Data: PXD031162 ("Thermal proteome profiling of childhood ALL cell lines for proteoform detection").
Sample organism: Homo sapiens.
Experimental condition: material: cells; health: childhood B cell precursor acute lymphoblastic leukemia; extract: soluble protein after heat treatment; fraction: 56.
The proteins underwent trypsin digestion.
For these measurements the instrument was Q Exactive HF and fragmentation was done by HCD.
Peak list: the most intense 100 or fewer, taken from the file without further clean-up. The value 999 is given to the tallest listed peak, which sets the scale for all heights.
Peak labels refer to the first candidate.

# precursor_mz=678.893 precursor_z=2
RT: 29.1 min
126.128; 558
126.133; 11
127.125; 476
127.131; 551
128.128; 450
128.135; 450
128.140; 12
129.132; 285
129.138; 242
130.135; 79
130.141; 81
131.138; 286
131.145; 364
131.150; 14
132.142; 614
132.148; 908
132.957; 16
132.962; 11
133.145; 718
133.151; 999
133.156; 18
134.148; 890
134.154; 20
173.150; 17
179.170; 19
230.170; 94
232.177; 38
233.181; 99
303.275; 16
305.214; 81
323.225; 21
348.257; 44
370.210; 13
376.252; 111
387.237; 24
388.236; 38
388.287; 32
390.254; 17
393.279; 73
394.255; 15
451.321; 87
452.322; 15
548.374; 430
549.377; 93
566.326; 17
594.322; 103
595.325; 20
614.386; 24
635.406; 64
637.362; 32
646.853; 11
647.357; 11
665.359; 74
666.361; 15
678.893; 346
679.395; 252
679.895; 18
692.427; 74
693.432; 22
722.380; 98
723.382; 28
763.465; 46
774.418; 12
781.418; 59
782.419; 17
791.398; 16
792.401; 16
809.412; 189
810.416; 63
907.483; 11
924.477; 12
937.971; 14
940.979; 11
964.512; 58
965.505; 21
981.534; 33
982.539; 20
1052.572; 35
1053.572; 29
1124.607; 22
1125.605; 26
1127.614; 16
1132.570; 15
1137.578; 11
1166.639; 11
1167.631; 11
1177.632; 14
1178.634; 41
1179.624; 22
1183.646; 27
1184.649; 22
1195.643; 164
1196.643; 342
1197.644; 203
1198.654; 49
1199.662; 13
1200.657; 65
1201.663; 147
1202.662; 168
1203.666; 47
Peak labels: 451.321 = y1, 548.374 = y2, 635.406 = y3, 692.427 = y4, 763.465 = y5, 981.534 = y6, 376.252 = b1, 594.322 = b2, 665.359 = b3, 722.380 = b4, 809.412 = b5, 964.512 = y6-NH3, 791.398 = b5-H2O, 348.257 = a1, 566.326 = a2, 637.362 = a3, 781.418 = a5, 678.893 = parent++, 305.214 = cleaved tag, 126.128 = reporter ion, 126.133 = reporter ion, 127.125 = reporter ion, 127.131 = reporter ion, 128.128 = reporter ion, 128.135 = reporter ion, 128.140 = reporter ion, 129.132 = reporter ion, 129.138 = reporter ion, 130.135 = reporter ion, 130.141 = reporter ion, 131.138 = reporter ion, 131.145 = reporter ion, 131.150 = reporter ion, 132.142 = reporter ion, 132.148 = reporter ion, 133.145 = reporter ion, 133.151 = reporter ion, 133.156 = reporter ion, 134.148 = reporter ion, 134.154 = reporter ion, 452.322 = y1 M+1, 549.377 = y2 M+1, 595.325 = b2 M+1, 666.361 = b3 M+1, 679.395 = parent++ M+1, 679.895 = parent++ M+2, 693.432 = y4 M+1, 723.382 = b4 M+1, 782.419 = a5 M+1, 792.401 = b5-H2O M+1, 810.416 = b5 M+1, 982.539 = y6 M+1
Peptide candidates:
- (tmtpro)-AW(diox)AGSPK(tmtpro)	very likely, 90%
Molecular formula: C49[13C]14H99N11[15N]4O17 | Theoretical neutral mass: 1355.7694 Da | Explained intensity: 83% | Cleavages seen: 6 of 6 | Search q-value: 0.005 | Species: Homo sapiens | Order taken from the database: none